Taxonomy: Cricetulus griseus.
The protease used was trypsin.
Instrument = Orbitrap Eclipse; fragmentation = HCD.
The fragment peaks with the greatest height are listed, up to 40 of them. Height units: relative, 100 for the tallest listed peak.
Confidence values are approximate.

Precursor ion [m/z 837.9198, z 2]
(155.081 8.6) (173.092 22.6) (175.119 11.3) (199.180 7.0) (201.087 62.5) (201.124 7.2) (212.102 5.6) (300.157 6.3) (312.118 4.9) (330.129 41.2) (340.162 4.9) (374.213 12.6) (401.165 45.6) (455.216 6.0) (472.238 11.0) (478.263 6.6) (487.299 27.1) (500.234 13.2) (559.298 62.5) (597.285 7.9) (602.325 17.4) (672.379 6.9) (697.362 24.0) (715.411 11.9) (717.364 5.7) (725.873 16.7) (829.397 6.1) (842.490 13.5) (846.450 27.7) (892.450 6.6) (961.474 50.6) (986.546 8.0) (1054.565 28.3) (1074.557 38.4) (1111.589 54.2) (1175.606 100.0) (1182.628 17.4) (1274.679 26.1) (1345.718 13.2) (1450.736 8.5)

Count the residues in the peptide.
It contains 16 residues.

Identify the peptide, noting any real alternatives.
AEEAVTLDMLDLGAAR
Estimated confidence: 99%
Also possible: none

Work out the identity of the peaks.
  173.092 a2
  175.119 y1
  201.087 b2
  201.124 internal VT
  300.157 internal EAV
  312.118 b3-H2O
  330.129 b3
  374.213 y4
  401.165 b4
  472.238 y9-H2O^2
  487.299 y5
  500.234 b5
  602.325 y6
  715.411 y7
  829.397 b8
  846.450 y8
  961.474 y9
  1074.557 y10
  1175.606 y11
  1274.679 y12
  1345.718 y13